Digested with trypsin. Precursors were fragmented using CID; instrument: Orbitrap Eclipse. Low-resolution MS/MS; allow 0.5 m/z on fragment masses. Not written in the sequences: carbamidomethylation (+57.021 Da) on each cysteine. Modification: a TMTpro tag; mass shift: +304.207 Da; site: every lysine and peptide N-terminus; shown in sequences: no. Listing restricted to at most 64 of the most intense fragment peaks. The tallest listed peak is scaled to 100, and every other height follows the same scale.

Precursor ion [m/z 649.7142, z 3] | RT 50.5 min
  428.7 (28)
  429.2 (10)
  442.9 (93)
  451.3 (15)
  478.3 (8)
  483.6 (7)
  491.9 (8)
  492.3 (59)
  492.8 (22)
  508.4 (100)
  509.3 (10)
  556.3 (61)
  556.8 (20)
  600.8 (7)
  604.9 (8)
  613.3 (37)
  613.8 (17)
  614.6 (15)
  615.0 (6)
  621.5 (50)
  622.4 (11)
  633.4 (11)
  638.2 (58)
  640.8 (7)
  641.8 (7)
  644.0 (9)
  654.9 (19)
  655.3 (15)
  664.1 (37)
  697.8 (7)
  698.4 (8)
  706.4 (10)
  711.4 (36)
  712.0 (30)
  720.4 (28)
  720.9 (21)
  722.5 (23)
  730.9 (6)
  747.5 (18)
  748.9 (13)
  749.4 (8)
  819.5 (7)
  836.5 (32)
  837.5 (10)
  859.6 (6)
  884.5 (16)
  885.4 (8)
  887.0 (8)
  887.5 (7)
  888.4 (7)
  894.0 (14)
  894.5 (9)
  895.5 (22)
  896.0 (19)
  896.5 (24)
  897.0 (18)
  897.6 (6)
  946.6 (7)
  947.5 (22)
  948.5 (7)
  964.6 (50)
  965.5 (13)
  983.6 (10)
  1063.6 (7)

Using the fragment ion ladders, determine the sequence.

The precursor, m/z 649.7142 with charge state 3+, has neutral mass 1946.121 Da.

y ladder from the C-terminus, baseline water + proton = 19.018:
y1 451.3: +432.3 = K(+304.21)
y2 508.4: +57.1 = G
y3 621.5: +113.1 = L/I
y4 722.5: +101.0 = T
y5 836.5: +114.0 = N
y6 964.6: +128.1 = Q
y7 1063.6: +99.0 = V
Subtracting the last y ion from MH+: 883.5 = a gap, perhaps F + K(+304.21), or K(+304.21) + M(+15.99), after taking off the terminal +304.21

b ions, from the N-terminus, starting at a proton (1.007):
b 633.4: +632.4 = an unread stretch
b 747.5: +114.1 = N
b 884.5: +137.0 = H
b 983.6: +99.1 = V

These singly charged ions give only part of the sequence: (632.4 Da)NHVQNTLGK. I and L are not distinguished.

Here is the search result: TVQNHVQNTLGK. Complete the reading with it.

632.4 = (+304.21)-TVQ (calculated 632.382)
Total: 1946.119 Da calculated, 1946.121 Da from the precursor.

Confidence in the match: near certain, 99%
Fragment annotation: {"b5++": 442.9, "y1": 451.3, "b6++": 492.3, "y2": 508.4, "y2 M+1": 509.3, "b7++": 556.3, "y8++": 600.8, "b8++": 613.3, "y3": 621.5, "y3 M+1": 622.4, "b3": 633.4, "p-H2O+++": 644.0, "b9-H2O++": 654.9, "b9++": 664.1, "b10-H2O++": 711.4, "b10++": 720.4, "y4": 722.5, "b4": 747.5, "b11++": 748.9, "y5-NH3": 819.5, "y5": 836.5, "y5 M+1": 837.5, "b5": 884.5, "b5 M+1": 885.4, "y6-H2O": 946.6, "y6": 964.6, "y6 M+1": 965.5, "b6": 983.6, "y7": 1063.6}